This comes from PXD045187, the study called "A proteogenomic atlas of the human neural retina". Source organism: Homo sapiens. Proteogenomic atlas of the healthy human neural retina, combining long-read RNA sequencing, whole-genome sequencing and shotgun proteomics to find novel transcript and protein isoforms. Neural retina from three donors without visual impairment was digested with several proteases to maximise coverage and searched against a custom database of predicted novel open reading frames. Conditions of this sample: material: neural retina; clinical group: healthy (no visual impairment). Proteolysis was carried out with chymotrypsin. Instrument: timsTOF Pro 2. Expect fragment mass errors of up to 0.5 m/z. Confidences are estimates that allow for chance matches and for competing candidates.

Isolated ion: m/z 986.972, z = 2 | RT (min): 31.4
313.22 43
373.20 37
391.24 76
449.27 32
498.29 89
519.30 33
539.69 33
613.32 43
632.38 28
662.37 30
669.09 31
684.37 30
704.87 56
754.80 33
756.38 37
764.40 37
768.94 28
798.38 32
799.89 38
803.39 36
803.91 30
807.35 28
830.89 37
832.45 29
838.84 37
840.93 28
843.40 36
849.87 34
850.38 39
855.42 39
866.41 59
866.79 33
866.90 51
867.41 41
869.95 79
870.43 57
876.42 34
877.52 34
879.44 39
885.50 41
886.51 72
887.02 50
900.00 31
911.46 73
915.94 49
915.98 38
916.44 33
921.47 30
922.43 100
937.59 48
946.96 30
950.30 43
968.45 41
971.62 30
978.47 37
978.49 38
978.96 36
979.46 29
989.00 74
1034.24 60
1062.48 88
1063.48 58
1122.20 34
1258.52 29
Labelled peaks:
b4: 313.22
y3-18: 373.20
y3: 391.24
b6: 498.29
y4: 519.30
b7: 613.32
y5: 632.38
b9: 798.38
y15^2: 830.89
y16^2: 866.41
y7: 876.42
b10: 911.46
y17^2: 915.94
b18^2: 921.47
y9: 1062.48
y9 iso1: 1063.48
Interpretation: AAVAGQDGQIDADELQRCL [very strong]
Modified residues: none; Formula: C80H133N25O31S; Calculated monoisotopic mass: 1971.9320 Da; Intensity explained: 29%; Bonds covered: 12 of 18; Source protein: Sorcin (SRI, P30626); Position in protein: 40-58; Protein's organism: Homo sapiens; Precursor neutral mass: 1971.929 Da; Residues whose order the peaks leave open: G5-Q6, G8-Q9, D11-A12, D13-E14, R17-C18